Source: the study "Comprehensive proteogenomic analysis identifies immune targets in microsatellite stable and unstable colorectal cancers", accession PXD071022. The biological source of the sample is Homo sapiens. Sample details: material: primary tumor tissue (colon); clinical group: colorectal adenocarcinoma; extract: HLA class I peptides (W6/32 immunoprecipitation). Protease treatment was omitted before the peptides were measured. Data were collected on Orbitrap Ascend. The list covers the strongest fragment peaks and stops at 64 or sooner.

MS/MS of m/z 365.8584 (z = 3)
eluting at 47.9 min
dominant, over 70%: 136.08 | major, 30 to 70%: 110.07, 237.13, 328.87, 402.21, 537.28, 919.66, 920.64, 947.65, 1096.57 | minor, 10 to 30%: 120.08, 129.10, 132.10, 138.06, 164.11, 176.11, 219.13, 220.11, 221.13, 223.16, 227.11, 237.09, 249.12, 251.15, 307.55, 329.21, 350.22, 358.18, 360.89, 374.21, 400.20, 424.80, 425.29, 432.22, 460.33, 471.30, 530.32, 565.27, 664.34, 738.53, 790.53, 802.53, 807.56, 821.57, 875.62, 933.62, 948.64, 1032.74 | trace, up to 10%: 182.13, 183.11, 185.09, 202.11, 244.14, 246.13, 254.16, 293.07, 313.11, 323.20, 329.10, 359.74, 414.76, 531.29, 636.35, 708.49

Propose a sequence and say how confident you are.
1. SRTGYVHIY (0.99)

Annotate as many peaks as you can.
* 110.07 = immonium H
* 136.08 = immonium Y
* 227.11 = b2-NH3
* 244.14 = b2
* 350.22 = internal-VHI
* 374.21 = a4
* 400.20 = internal-YVH
* 402.21 = b4
* 432.22 = y3
* 531.29 = y4
* 537.28 = a5
* 565.27 = b5
* 636.35 = a6
* 664.34 = b6

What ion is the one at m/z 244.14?
m/z 244.14 represents b2, namely the first 2 residues (SR), charge 1+.

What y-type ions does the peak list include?
y3 and y4.

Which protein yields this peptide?
Kelch-like protein 22 (KLHL22, Q53GT1), residues 558 to 566.

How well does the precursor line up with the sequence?
Theory gives m/z 365.8576; the error is then +2.3 ppm.